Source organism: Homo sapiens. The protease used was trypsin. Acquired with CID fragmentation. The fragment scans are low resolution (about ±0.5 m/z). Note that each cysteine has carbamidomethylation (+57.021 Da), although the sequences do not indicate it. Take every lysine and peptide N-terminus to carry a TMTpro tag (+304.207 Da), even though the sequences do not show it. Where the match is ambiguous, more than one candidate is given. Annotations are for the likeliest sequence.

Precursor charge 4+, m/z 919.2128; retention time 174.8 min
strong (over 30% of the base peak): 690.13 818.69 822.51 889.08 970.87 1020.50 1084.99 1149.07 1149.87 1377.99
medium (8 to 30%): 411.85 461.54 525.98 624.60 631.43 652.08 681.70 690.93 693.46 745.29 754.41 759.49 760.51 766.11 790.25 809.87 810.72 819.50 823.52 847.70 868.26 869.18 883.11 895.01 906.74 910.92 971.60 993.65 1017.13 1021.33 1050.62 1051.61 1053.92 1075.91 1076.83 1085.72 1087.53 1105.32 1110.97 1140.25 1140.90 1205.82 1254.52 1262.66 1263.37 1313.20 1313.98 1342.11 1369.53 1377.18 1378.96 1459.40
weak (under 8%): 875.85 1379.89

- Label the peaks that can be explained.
  631.43 = y6 | 759.49 = y7 +Q | 993.65 = y9 +AY | 652.08 = y12 2+ +HAT | 790.25 = y14 2+ +YL | 847.70 = y15 2+ +D | 970.87 = y17 2+ +VF | 1020.50 = y18 2+ +V | 1084.99 = y19 2+ +E | 875.85 = y23 3+ | 693.46 = b3 +EMQ | 822.51 = b4 +E | 1050.62 = b6 +VE | 690.13 = b9 2+ +TNL | 818.69 = b11 2+ +QE | 823.52 = b4 isotope | 1051.61 = b6 isotope

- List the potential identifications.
  EMQEVETNLQEVVFDYLHATAYQNTALGR
Probability: 99%
Other candidates: n/a

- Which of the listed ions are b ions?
  b3, b4, b6, b9 and b11.

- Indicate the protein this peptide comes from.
  Mitochondrial-processing peptidase subunit beta (PMPCB, O75439), residues 181 to 209.

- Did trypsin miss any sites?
  None were missed.

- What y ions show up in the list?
  y6, y7, y9, y12, y14, y15, y17, y18, y19 and y23.